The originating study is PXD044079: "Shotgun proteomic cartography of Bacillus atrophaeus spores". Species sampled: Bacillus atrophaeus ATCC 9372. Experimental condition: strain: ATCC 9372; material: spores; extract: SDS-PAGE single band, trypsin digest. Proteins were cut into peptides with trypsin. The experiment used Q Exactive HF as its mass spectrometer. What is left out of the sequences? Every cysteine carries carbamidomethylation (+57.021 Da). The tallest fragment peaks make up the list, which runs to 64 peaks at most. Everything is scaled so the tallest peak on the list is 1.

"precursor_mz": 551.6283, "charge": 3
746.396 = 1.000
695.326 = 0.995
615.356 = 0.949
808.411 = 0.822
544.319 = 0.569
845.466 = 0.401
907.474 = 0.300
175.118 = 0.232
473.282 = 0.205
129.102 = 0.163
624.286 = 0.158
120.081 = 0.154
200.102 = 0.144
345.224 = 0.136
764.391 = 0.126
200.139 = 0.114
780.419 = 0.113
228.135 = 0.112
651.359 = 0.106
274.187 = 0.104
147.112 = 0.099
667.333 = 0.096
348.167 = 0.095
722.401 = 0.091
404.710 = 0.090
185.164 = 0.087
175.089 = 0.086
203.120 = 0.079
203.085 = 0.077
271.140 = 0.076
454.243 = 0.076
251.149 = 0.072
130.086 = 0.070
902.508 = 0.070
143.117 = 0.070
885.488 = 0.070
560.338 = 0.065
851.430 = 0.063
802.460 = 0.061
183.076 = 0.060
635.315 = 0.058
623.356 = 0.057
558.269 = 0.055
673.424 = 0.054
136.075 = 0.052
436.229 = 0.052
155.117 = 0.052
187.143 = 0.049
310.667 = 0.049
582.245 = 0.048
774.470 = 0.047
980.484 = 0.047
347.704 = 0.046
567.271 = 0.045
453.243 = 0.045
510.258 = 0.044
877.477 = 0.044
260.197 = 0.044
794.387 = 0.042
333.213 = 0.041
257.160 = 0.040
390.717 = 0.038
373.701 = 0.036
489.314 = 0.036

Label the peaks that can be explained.
| m/z | ion |
|---|---|
| 175.09 | internal AM-CO |
| 175.12 | y1 |
| 200.10 | internal AQ |
| 203.09 | internal AM |
| 251.15 | b2 |
| 257.16 | y2-NH3 |
| 271.14 | internal AAQ |
| 274.19 | y2 |
| 345.22 | y3 |
| 348.17 | b8²⁺ |
| 373.70 | y7²⁺ |
| 404.71 | b9²⁺ |
| 436.23 | b5 |
| 454.24 | b10²⁺ |
| 473.28 | y4 |
| 544.32 | y5 |
| 567.27 | b6 |
| 615.36 | y6 |
| 624.29 | b7 |
| 667.33 | a8 |
| 695.33 | b8 |
| 746.40 | y7 |
| 780.42 | a9 |
| 808.41 | b9 |
| 845.47 | y8 |
| 907.47 | b10 |

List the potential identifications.
#1 LHGGAMGALVMAAQAVR, 99%
Probable second peptide in the scan: FRTFVAEELNLSVK (3+), giving y1 147.11, y3 333.21, y5 560.34, b5 651.36, y6 673.42, b6 722.40, y7 802.46, b8 980.48